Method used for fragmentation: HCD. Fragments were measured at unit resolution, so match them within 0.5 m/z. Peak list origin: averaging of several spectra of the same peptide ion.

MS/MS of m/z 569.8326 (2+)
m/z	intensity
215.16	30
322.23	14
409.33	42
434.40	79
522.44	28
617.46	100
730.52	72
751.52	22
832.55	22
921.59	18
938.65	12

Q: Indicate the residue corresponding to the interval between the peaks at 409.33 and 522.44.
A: Here the gap is 113.11, a match for leucine or isoleucine (L/I) with its residue mass of 113.08.

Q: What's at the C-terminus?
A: Lysine, symbol K.

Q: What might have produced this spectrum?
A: ISAHIAASVAAK (prob. 0.99)

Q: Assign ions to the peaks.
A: 409.33 (b4), 434.40 (y9++), 522.44 (b5), 617.46 (y7), 730.52 (y8), 751.52 (b8), 832.55 (b9-H2O), 921.59 (b10), 938.65 (y10)

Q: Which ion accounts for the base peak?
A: The peak at m/z 617.46 is y7: the last 7 residues (AASVAAK), charge 1+.

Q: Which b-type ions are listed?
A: b4, b5, b8 and b10.